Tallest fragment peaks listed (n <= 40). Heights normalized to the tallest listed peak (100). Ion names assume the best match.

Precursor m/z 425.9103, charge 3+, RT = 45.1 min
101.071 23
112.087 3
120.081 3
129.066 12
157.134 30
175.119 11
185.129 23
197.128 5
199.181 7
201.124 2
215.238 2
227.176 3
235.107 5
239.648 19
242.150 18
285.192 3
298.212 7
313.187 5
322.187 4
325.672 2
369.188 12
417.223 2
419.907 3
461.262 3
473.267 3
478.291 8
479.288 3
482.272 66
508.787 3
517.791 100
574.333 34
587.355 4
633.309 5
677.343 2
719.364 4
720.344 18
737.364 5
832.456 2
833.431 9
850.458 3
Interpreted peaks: 101.07 is a2, 112.09 is Imm-R-NH3, 120.08 is Imm-F, 129.07 is b2, 157.13 is int AL-CO, 175.12 is y1, 185.13 is int AL, 199.18 is int LL-CO, 201.12 is int LS, 227.18 is int LL, 239.65 is y3(2+), 242.15 is b3, 285.19 is a4, 298.21 is int LAL, 313.19 is b4, 322.19 is y2, 325.67 is y5(2+), 369.19 is y6(2+), 419.91 is prec-H2O(3+), 461.26 is y3-NH3, 473.27 is y8-H2O(2+), 478.29 is y3, 482.27 is y8(2+), 508.79 is y9-H2O(2+), 517.79 is y9(2+), 574.33 is y10(2+), 633.31 is y5-NH3, 719.36 is y6-H2O, 720.34 is y6-NH3, 737.36 is y6, 833.43 is y7-NH3, 850.46 is y7
Potential peptides:
  GALALLSGDRFR [0.99]
Calculated monoisotopic mass: 1274.7095 Da
Share of listed intensity explained: 95%
Bonds covered: 9 of 11
Protein: Glutathionylspermidine synthase pre-ATP-grasp-like domain-containing protein (FRAAL4656, Q0RGT8)
Protein positions: 300-311
Species: Frankia alni
Observed mass: 1274.709 Da

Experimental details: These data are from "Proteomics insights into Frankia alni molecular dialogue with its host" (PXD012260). The sample under study is from Frankia alni ACN14a. The sample: strain: ACN14a. Protein cleavage by trypsin. Analysis was carried out on Q Exactive.